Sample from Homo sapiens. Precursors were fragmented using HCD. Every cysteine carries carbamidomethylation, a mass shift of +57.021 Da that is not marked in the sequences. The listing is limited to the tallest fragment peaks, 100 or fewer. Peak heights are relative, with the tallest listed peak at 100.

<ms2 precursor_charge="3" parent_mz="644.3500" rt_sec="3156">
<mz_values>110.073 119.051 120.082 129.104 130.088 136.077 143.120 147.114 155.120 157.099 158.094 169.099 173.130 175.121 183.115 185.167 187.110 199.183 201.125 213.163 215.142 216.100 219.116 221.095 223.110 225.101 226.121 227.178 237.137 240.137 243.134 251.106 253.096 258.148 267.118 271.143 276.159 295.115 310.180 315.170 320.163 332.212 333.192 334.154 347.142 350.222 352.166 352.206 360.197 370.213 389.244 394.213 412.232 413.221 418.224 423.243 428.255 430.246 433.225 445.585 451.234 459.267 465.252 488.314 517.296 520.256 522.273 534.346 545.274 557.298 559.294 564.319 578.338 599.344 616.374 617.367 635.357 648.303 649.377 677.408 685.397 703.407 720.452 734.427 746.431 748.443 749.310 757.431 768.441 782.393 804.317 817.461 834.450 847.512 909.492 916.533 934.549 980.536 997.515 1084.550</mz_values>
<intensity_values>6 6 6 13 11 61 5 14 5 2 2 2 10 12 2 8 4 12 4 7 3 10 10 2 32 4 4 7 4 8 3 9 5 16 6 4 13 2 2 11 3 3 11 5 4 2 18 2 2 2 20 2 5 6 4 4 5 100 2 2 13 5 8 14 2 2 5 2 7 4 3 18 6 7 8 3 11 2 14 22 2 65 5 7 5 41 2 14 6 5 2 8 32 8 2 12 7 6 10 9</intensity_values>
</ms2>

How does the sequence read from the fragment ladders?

The precursor m/z of 644.3500 at charge 3+ translates to a neutral mass of 1930.028 Da.

y ions, from the C-terminus, starting at water plus a proton (19.018):
y1 147.114: +128.096 = K
y2 276.159: +129.045 = E
y3 389.244: +113.085 = L/I
y4 488.314: +99.070 = V
y5 616.374: +128.060 = Q
y6 703.407: +87.033 = S
y7 834.450: +131.043 = M
y8 997.515: +163.065 = Y
y9 1084.550: +87.035 = S
Step from the final y ion to the whole peptide (MH+): 846.49 = a gap, left open

From the N-terminus, the b series, with one proton (1.007) as its origin:
b? 352.166: +351.159 = a gap, left open
b? 451.234: +99.068 = V
b? 564.319: +113.085 = L/I
b? 677.408: +113.089 = L/I
b? 748.443: +71.035 = A
b? 847.512: +99.069 = V
b? 934.549: +87.037 = S

Partial sequence: (351.159 Da)VLLAVSYMSQVLEK. Any L could be I.

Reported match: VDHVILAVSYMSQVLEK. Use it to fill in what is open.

351.159 = VDH (calculated 351.154)
Calculated mass 1930.023 Da; observed 1930.028 Da.

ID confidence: firm
Assignments: 110.073 [imm(H)]; 129.104 [y1-H2O]; 130.088 [y1-NH3]; 136.077 [imm(Y)]; 147.114 [y1]; 185.167 [VI-CO internal]; 187.110 [a2]; 199.183 [IL-CO internal]; 213.163 [VI internal]; 216.100 [SQ internal]; 223.110 [SY-CO internal]; 225.101 [DH-CO internal]; 226.121 [b4++]; 227.178 [IL internal]; 237.137 [HV internal]; 251.106 [SY internal]; 253.096 [DH internal]; 258.148 [y2-H2O]; 267.118 [YM-CO internal]; 276.159 [y2]; 295.115 [YM internal]; 315.170 [SQV internal]; 334.154 [b3-H2O]; 347.142 [MSQ internal]; 350.222 [HVI internal]; 352.166 [b3]; 352.206 [y6++]; 389.244 [y3]; 423.243 [a4]; 428.255 [SQVL internal]; 433.225 [b4-H2O]; 451.234 [b4]; 465.252 [DHVI internal]; 488.314 [y4]; 564.319 [b5]; 599.344 [y5-NH3]; 616.374 [y5]; 677.408 [b6]; 685.397 [y6-H2O]; 703.407 [y6]; 720.452 [a7]; 748.443 [b7]; 834.450 [y7]; 847.512 [b8]; 916.533 [b9-H2O]; 934.549 [b9]; 997.515 [y8]; 1084.550 [y9]